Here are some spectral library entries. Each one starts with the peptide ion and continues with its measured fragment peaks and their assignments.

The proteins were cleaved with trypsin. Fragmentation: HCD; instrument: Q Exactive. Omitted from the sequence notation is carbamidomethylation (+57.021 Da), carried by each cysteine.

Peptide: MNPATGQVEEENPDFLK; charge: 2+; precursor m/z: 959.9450
	1673.798:217 <y15+>
	1576.745:147 <y14+>
	1505.710:620 <y13+>
	1404.663:684 <y12+>
	1387.635:85 <y12-NH3+>
	1347.639:142 <y11+>
	1330.617:120 <y11-NH3+>
	1267.543:119
	1219.582:670 <y10+>
	1120.514:811 <y9+>
	1102.502:129 <y9-H2O+>
	1055.462:164
	1037.453:66
	991.471:352 <y8+>
	941.420:106
	862.428:262 <y7+>
	837.403:734 <y15++>
	828.898:335 <y15-H2O++ isotope>
	828.398:289 <y15-H2O++>
	812.378:72
	799.375:67 <b8+>
	733.386:399 <y6+>
	700.307:68 <b7+>
	683.335:92
	619.344:971 <y5+>
	601.333:78 <y5-H2O+>
	554.292:254 <internal PATGQV>
	526.297:86
	522.292:65 <y4+>
	515.223:81 <b5+>
	498.199:121 <b5-NH3+>
	480.189:66
	473.239:101 <internal PDFL>
	455.224:405 <internal PATGQ>
	445.244:65
	438.197:64
	437.213:101
	414.178:172 <b4+>
	407.264:331 <y3+>
	397.153:176 <b4-NH3+>
	386.184:89 <a4+>
	360.155:261 <internal PDF>
	344.192:158
	343.143:198 <b3+>
	327.166:109 <internal PATG>
	326.116:139 <b3-NH3+>
	287.134:208 <internal TGQ>
	283.139:174 <internal NPA>
	272.106:130
	270.144:615 <internal PAT>
	266.113:80
	260.196:258 <y2+>
	252.134:293 <internal PAT-H2O>
	246.090:1000 <b2+>
	229.064:180 <b2-NH3+>
	221.092:71
	218.095:74 <a2+>
	213.087:246 <internal PD>
	212.103:193 <internal NP>
	201.069:220
	186.087:71 <internal GQ>
	169.097:510 <internal PA>
	147.113:223 <y1+>
	141.102:277 <internal PA-CO>
Posterior probability: 99%

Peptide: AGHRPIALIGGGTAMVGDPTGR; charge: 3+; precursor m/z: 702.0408
	1288.628:18 <y14+>
	1272.720:26 <b14+>
	1244.723:20 <a14+>
	1183.664:17 <b13-H2O+>
	1175.546:169 <y13+>
	1157.536:41 <y13-H2O+>
	1118.524:53 <y12+>
	1100.631:47 <b12+>
	1061.501:35 <y11+>
	1043.609:37 <b11+>
	1004.481:35 <y10+>
	986.587:65 <b10+>
	929.565:144 <b9+>
	903.433:145 <y9+>
	901.571:72 <a9+>
	832.396:255 <y8+>
	816.482:384 <b8+>
	788.487:92 <a8+>
	675.403:31
	636.861:74 <b14++>
	632.361:35 <b6+>
	627.856:142 <b14-H2O++>
	613.858:58
	602.288:373 <y6+>
	601.343:91 <b13++>
	592.337:227 <b13-H2O++>
	587.345:26
	579.331:37
	578.834:32
	550.819:106 <b12++>
	545.266:44 <y5+>
	522.308:68 <b11++>
	493.797:85 <b10++>
	465.287:103 <b9++>
	457.185:20
	451.289:29
	430.240:1000 <y4+>
	422.225:72 <b4+>
	413.213:58 <y4-NH3+>
	412.229:22 <y4-H2O+>
	408.745:280 <b8++>
	394.747:83
	370.208:20
	352.203:142 <b7++>
	344.156:18
	338.206:20
	326.145:40
	316.684:34 <b6++>
	302.687:30
	298.150:17
	273.119:16 <internal GGGT>
	269.124:16
	266.124:19 <b3+>
	255.108:52
	232.140:21 <y2+>
	231.115:16 <internal MV>
	212.102:17
	203.121:34 <internal MV-CO>
	203.084:23 <internal AM>
	198.087:26
	175.119:37 <y1+>
	175.090:18 <internal AM-CO>
	171.112:16 <internal IG>
	158.092:19 <y1-NH3+>
Posterior probability: 99%